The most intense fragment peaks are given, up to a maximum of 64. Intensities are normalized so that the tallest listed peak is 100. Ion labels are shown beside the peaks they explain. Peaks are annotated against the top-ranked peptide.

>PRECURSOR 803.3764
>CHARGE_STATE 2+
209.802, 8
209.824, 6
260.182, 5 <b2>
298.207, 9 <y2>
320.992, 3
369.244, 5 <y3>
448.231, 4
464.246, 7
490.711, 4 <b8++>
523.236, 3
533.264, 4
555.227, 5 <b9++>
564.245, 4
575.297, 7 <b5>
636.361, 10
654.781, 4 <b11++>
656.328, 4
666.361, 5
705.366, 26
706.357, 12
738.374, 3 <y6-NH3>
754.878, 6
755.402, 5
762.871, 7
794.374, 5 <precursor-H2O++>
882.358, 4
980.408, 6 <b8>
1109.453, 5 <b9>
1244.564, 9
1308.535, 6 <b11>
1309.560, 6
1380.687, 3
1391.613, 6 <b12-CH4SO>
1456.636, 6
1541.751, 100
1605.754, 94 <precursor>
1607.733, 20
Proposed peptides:
  R[Label:13C(6)]PAEDM[Oxidation]EEEQAFK[Label:2H(4)] 85%
  none of these 15%
PTMs: a heavy SILAC label on R1, oxidation on M6 and a SILAC label on K13; Calculated mass: 1604.7386 Da; Source protein: Heterogeneous nuclear ribonucleoprotein K (HNRNPK, P61978); Protein's organism: Homo sapiens; Precursor neutral mass: 1604.738 Da; Order not fixed by the main ion series: R1-P2, A3-D5, M6-E8, F12-K13

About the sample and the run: Source organism: Homo sapiens. Digested with trypsin. MS instrument: Q Exactive HF-X. The peak lists were processed by MaxQuant, which moves fragments of known charge to their 1+ m/z.